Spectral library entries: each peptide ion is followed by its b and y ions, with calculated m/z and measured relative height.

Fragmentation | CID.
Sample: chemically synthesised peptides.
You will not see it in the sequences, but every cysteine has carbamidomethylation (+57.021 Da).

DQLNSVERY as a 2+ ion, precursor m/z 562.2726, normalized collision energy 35
182.0812 16 y(1)
244.0928 73 b(2)
327.1663 1 y(5)^2
338.1823 35 y(2)
357.1768 38 b(3)
384.1878 1 y(6)^2
440.7298 7 y(7)^2
467.2249 58 y(3)
471.2198 74 b(4)
471.7356 74 b(8)^2
504.7591 13 y(8)^2
566.2933 6 y(4)
653.3253 58 y(5)
657.3203 24 b(6)
767.3682 100 y(6)
786.3629 14 b(7)
880.4523 85 y(7)
942.4639 30 b(8)
1008.5109 1 y(8)

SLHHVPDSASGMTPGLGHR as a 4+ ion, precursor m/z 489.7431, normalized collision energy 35
159.0853 2 b(4)^3
161.4326 1 y(4)^3
175.1190 4 y(1)
180.4398 1 y(5)^3
185.1033 3 y(3)^2
192.1080 1 b(5)^3
201.1234 3 b(2)
212.7907 3 y(6)^3
238.1242 1 b(4)^2
241.6453 1 y(4)^2
246.4733 5 y(7)^3
270.1561 3 y(5)^2
287.6584 4 b(5)^2
290.1534 2 y(8)^3
309.1606 1 y(9)^3
312.1779 4 y(2)
315.4910 3 b(9)^3
318.6824 81 y(6)^2
336.1848 3 b(6)^2
338.1713 6 y(10)^3
338.1823 6 b(3)
344.5017 1 b(10)^3
361.8503 4 y(11)^3
369.1993 21 y(3)
369.2063 21 y(7)^2
390.8610 4 y(12)^3
393.6983 12 b(7)^2
407.1890 4 b(12)^3
429.2033 7 y(13)^3
437.2143 6 b(8)^2
440.8716 18 b(13)^3
461.5542 62 y(14)^3
463.2373 14 y(9)^2
473.2225 17 b(14)^3
475.2412 100 b(4)
482.2834 9 y(4)
492.2296 1 b(15)^3
506.7533 22 y(10)^2
516.2489 7 b(10)^2
529.9243 6 b(16)^3
539.3049 17 y(5)
540.2633 13 y(16)^3
542.2719 16 y(11)^2
544.7596 22 b(11)^2
548.9315 7 b(17)^3
574.3096 35 b(5)
585.7878 36 y(12)^2
585.9496 36 y(17)^3
594.6178 10 b(18)^3
610.2798 42 b(12)^2
623.6443 28 y(18)^3
636.3576 36 y(6)
643.3013 11 y(13)^2
660.8037 58 b(13)^2
671.3624 3 b(6)
691.8277 7 y(14)^2
709.3301 3 b(14)^2
737.8408 20 b(15)^2
786.3893 2 b(7)
794.3828 1 b(16)^2
822.8936 1 b(17)^2
868.4458 1 y(8)
873.4213 1 b(8)
878.4208 1 y(17)^2
944.4584 1 b(9)
1031.4905 1 b(10)
1088.5120 1 b(11)
1219.5525 1 b(12)

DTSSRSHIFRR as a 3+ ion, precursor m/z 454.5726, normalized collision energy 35
166.1137 1 y(2)^2
175.1190 70 y(1)
217.0819 13 b(2)
239.6479 4 y(3)^2
274.1272 2 b(5)^2
296.1899 50 y(4)^2
304.1139 7 b(3)
331.2201 15 y(2)
364.7194 11 y(5)^2
386.1726 55 b(7)^2
391.1460 10 b(4)
408.2354 28 y(6)^2
478.2885 67 y(3)
486.2859 13 y(7)^2
516.2489 13 b(9)^2
529.8019 23 y(8)^2
547.2471 10 b(5)
573.3180 100 y(9)^2
591.3726 22 y(4)
594.2994 61 b(10)^2
623.8418 6 y(10)^2
634.2791 6 b(6)
728.4315 1 y(5)
771.3380 28 b(7)
815.4635 1 y(6)
884.4221 2 b(8)
971.5646 2 y(7)
1031.4905 1 b(9)

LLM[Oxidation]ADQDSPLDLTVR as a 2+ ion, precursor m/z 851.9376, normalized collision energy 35
274.1874 7 y(2)
374.2108 12 b(3)
375.2350 34 y(3)
445.2479 8 b(4)
488.3191 35 y(4)
508.2746 1 y(9)^2
560.2748 21 b(5)
572.3038 1 y(10)^2
603.3461 28 y(5)
665.3359 1 y(12)^2
688.3334 19 b(6)
716.4301 4 y(6)
738.8536 67 y(13)^2
795.3956 13 y(14)^2
803.3604 37 b(7)
813.4828 100 y(7)
890.3924 28 b(8)
900.5149 78 y(8)
987.4452 1 b(9)
1015.5419 64 y(9)
1100.5293 13 b(10)
1143.6005 39 y(10)
1215.5562 20 b(11)
1258.6273 35 y(11)
1328.6403 24 b(12)
1329.6644 57 y(12)
1429.6879 6 b(13)
1476.6998 5 y(13)
1528.7563 7 b(14)

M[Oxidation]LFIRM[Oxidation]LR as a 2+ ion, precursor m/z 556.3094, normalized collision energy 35
175.1190 52 y(1)
261.1267 90 b(2)
288.2030 23 y(2)
296.1734 4 y(4)^2
408.1952 84 b(3)
412.7115 19 b(6)^2
426.2496 15 y(6)^2
435.2384 100 y(3)
482.7917 71 y(7)^2
521.2792 24 b(4)
591.3395 17 y(4)
677.3803 49 b(5)
704.4236 8 y(5)
824.4157 22 b(6)
851.4920 7 y(6)
937.4998 78 b(7)
964.5760 14 y(7)

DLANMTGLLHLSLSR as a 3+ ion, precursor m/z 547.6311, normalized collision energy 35
175.1190 1 y(1)
229.1183 7 b(2)
262.1510 1 y(2)
288.1792 1 y(5)^2
300.1554 3 b(3)
356.7086 4 y(6)^2
375.2350 1 y(3)
413.2507 3 y(7)^2
414.1983 3 b(4)
462.2671 4 y(4)
469.7927 3 y(8)^2
498.3035 17 y(9)^2
533.7711 2 b(10)^2
548.8273 1 y(10)^2
575.3511 4 y(5)
590.3132 1 b(11)^2
614.3475 25 y(11)^2
633.8292 1 b(12)^2
646.2865 1 b(6)
671.3690 48 y(12)^2
690.3712 1 b(13)^2
703.3079 1 b(7)
706.8876 100 y(13)^2
712.4100 5 y(6)
733.8872 1 b(14)^2
816.3920 1 b(8)
825.4941 1 y(7)
929.4761 1 b(9)
938.5782 1 y(8)
995.5997 1 y(9)
1066.5350 1 b(10)
1096.6473 1 y(10)
1227.6877 1 y(11)